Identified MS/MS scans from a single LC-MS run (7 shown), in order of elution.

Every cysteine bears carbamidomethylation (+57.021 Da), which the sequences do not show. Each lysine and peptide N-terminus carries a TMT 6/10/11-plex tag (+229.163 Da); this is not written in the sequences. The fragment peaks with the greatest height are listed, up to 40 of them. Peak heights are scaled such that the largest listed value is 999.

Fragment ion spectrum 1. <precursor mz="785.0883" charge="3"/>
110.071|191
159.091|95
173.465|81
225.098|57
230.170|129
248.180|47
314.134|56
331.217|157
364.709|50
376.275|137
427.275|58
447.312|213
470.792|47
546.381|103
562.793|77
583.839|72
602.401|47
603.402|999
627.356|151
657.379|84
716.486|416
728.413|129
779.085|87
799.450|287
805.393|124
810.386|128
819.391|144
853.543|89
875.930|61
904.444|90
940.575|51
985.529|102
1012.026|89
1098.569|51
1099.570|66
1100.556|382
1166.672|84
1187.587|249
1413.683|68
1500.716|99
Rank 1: TPTQAAWDSPESHIGVAK - 99%
Calculated monoisotopic mass: 2352.2480 Da
Bond coverage: 14 of 17
Ions assigned:
603.402 → y4
716.486 → y5
1100.556 → b8
799.450 → b6
1187.587 → b9
447.312 → y2
110.071 → immonium H
331.217 → b1
627.356 → y10++
819.391 → b13++
376.275 → y1
230.170 → tag ion
728.413 → b5
810.386 → b13-H2O++
546.381 → y3
985.529 → b7
1500.716 → b12
159.091 → immonium W
904.444 → b15++
1012.026 → y17++
853.543 → y6
779.085 → precursor-H2O+++
657.379 → b4
1166.672 → y9
583.839 → y9++
1413.683 → b11
875.930 → b14++
427.275 → y6++
225.098 → int(SH)
314.134 → int(SPE)
940.575 → y7
470.792 → y7++

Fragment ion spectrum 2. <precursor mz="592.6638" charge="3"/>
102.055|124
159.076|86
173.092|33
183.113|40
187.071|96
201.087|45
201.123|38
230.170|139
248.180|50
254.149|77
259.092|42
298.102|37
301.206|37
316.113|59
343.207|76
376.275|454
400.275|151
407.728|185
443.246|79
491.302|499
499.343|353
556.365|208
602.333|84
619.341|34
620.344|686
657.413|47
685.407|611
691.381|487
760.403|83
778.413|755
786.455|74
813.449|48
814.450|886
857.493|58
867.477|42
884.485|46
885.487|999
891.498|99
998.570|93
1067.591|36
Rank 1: AVVGEEALSAEDK - 99%
Calculated monoisotopic mass: 1774.9718 Da
Bond coverage: 12 of 12
Ions assigned:
885.487 → b7
814.450 → b6
778.413 → y5
620.344 → y3
685.407 → b5
491.302 → y2
691.381 → y4
376.275 → y1
499.343 → b3
556.365 → b4
400.275 → b2
230.170 → tag ion
102.055 → immonium E
891.498 → y6
187.071 → int(GE)
998.570 → b8
159.076 → int(SA)
602.333 → y3-H2O
760.403 → y5-H2O
786.455 → a6
316.113 → int(GEE)
857.493 → a7
657.413 → a5
201.087 → int(EA)
867.477 → b7-H2O
259.092 → int(EE)
183.113 → int(LS-H2O)
201.123 → int(LS)
298.102 → int(GEE-H2O)
301.206 → b1
1067.591 → b9-H2O
173.092 → int(EA-CO)

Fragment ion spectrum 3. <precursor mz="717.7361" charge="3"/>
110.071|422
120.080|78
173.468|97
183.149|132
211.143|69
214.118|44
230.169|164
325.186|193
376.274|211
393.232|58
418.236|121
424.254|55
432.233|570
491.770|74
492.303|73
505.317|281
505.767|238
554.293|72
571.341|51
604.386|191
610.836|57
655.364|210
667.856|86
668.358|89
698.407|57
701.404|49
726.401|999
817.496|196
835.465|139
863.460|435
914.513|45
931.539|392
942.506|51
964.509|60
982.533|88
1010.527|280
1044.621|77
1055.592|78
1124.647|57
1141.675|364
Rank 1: YVYAHFPINVNVEK - 99%
Calculated monoisotopic mass: 2150.1930 Da
Bond coverage: 12 of 13
Ions assigned:
726.401 → b4
432.233 → b5++
863.460 → b5
110.071 → immonium H
931.539 → y6
1141.675 → y8
505.317 → y2
1010.527 → b6
505.767 → b6++
376.274 → y1
655.364 → b3
817.496 → y5
325.186 → int(PIN)
604.386 → y3
230.169 → tag ion
835.465 → a5
183.149 → int(PI-CO)
668.358 → b9++ isotope
982.533 → a6
667.856 → b9++
120.080 → immonium F
1044.621 → y7
492.303 → b2
554.293 → b7++
211.143 → int(PI)
393.232 → b1
1124.647 → y8-NH3
610.836 → b8++
698.407 → a4
424.254 → int(PINV)
571.341 → y8++
701.404 → y4-NH3
914.513 → y6-NH3
214.118 → int(NV)

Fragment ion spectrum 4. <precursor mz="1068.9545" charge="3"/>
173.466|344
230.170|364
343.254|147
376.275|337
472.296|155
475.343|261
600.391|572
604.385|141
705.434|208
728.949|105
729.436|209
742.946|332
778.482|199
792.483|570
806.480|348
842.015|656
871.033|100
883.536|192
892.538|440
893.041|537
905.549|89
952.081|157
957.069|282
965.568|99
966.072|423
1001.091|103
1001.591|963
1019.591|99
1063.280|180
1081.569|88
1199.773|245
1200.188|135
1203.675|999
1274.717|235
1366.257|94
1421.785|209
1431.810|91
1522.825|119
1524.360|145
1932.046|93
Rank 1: IETGVLKPGMVVTFAPSNVTTEVK - 99%
Calculated monoisotopic mass: 3203.8448 Da
Bond coverage: 17 of 23
Ions assigned:
1203.675 → y9
1001.591 → b15++
842.015 → b12++
600.391 → b7++
792.483 → b11++
893.041 → b13++ isotope
892.538 → b13++
966.072 → b14++
230.170 → tag ion
806.480 → y5
376.275 → y1
742.946 → b10++
957.069 → b14-H2O++
475.343 → y2
1199.773 → b7
1274.717 → y10
1421.785 → y11
729.436 → b5
705.434 → y4
883.536 → b13-H2O++
1063.280 → precursor-NH3+++
472.296 → b2
343.254 → b1
604.385 → y3
1200.188 → b19++
1522.825 → y12
1019.591 → y7
1431.810 → y23++
905.549 → y6

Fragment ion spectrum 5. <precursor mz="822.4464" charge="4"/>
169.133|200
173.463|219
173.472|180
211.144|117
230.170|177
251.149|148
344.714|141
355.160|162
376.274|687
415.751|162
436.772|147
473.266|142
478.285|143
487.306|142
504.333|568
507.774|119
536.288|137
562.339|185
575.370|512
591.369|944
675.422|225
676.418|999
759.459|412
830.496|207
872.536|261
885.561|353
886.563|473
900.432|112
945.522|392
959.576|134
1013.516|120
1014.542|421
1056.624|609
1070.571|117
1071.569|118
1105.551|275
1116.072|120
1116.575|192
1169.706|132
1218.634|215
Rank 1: TFLPAADCLLEM(+15.99)M(+15.99)ILHLPSPVTAQK - 99%
Calculated monoisotopic mass: 3285.7581 Da
Bond coverage: 15 of 24
Ions assigned:
676.418 → y4
591.369 → b3
376.274 → y1
1056.624 → y8
504.333 → y2
575.370 → y3
759.459 → b5
945.522 → b7
1105.551 → b8
872.536 → y6
1218.634 → b9
830.496 → b6
1116.575 → b17++ isotope
230.170 → tag ion
355.160 → int(PAAD)
251.149 → int(LH)
436.772 → y6++
478.285 → b2
487.306 → y2-NH3
959.576 → y7
1169.706 → y9
1116.072 → b17++
211.144 → int(LP)

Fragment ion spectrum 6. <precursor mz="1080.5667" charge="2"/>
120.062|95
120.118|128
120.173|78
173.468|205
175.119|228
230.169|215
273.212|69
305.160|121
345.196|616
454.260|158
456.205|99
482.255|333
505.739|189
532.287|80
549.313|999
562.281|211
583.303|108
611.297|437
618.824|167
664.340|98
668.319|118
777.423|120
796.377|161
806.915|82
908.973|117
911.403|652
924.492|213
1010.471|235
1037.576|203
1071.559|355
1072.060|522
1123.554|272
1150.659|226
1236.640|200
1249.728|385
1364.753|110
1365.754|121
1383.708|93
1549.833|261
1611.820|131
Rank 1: DHEGQDVLLFIDNIFR - 99%
Calculated monoisotopic mass: 2159.1214 Da
Bond coverage: 13 of 15
Ions assigned:
549.313 → y4
911.403 → b6
345.196 → b1
1072.060 → precursor-NH3++
611.297 → b3
1249.728 → y10
1071.559 → precursor-H2O++
482.255 → b2
1123.554 → b8
1549.833 → y13
1010.471 → b7
175.119 → y1
1150.659 → y9
230.169 → tag ion
924.492 → y7
562.281 → b8++
1037.576 → y8
1236.640 → b9
618.824 → b9++
796.377 → b5
454.260 → a2
1611.820 → b12
1365.754 → y11 isotope
305.160 → y2-NH3
777.423 → y6
668.319 → b4
1364.753 → y11
583.303 → a3
664.340 → y5
1383.708 → b10
532.287 → y4-NH3

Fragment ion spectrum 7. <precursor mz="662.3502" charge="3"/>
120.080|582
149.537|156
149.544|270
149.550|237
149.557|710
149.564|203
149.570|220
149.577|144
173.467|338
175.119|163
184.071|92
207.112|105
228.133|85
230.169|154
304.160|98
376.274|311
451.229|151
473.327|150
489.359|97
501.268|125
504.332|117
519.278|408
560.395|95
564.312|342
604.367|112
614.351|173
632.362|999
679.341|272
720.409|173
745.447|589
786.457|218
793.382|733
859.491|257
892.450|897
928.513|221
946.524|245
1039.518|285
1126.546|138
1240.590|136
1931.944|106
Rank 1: AMSILNSFVNDIFER - 99%
Calculated monoisotopic mass: 1984.0291 Da
Bond coverage: 12 of 14
Ions assigned:
632.362 → b4
892.450 → y7
793.382 → y6
745.447 → b5
120.080 → immonium F
519.278 → b3
564.312 → y4
1039.518 → y8
679.341 → y5
859.491 → b6
946.524 → b7
928.513 → b7-H2O
614.351 → b4-H2O
175.119 → y1
230.169 → tag ion
451.229 → y3
1126.546 → y9
1240.590 → y10
501.268 → b3-H2O
604.367 → a4
304.160 → y2
228.133 → int(LN)

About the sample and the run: The sample material stems from Thermochaetoides thermophila. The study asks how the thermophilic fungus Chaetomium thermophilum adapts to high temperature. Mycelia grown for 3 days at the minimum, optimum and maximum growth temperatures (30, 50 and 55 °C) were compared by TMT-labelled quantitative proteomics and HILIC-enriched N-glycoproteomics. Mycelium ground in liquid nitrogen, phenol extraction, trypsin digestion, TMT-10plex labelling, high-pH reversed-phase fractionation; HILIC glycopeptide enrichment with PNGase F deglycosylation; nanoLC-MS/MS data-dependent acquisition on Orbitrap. Sample conditions: strain: CGMCC 3.17990; material: mycelium; medium: CCM medium; time: 3 days growth; temperature: 30, 50 and 55 °C mixed in one TMT set; fraction: 1. Enzyme used for proteolysis: trypsin. Fragment spectra were generated by HCD and measured on Q Exactive Plus.